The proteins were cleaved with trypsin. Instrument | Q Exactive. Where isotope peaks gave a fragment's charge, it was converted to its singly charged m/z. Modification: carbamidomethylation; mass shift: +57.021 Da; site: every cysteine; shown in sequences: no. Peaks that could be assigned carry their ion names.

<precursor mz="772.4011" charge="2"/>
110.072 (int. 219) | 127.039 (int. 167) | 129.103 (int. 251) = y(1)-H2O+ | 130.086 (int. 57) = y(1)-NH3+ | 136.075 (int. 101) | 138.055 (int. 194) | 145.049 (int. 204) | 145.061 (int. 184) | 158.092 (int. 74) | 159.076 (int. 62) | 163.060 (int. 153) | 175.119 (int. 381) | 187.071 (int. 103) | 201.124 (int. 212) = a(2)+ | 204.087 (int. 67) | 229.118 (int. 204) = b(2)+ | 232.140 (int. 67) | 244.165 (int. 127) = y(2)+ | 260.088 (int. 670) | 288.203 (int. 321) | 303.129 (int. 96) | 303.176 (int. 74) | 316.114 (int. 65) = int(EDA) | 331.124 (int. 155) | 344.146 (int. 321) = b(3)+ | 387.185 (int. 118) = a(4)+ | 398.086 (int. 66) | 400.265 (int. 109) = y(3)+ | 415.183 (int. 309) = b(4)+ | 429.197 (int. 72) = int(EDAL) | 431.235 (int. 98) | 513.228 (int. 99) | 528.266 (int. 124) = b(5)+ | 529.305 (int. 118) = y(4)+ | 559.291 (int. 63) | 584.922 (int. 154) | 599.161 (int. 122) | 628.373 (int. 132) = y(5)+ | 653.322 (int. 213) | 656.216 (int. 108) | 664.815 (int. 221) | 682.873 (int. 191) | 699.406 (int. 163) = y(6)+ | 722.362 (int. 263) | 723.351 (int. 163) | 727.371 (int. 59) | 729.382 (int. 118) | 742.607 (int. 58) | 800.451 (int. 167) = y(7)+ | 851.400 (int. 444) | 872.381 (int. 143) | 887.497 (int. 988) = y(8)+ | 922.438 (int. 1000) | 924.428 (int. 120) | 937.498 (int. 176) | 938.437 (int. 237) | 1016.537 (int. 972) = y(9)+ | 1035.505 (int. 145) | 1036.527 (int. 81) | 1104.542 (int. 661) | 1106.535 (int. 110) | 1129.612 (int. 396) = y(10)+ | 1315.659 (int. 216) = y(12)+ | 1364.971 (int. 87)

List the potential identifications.
VEDALESTAVERPK
ID confidence: 99%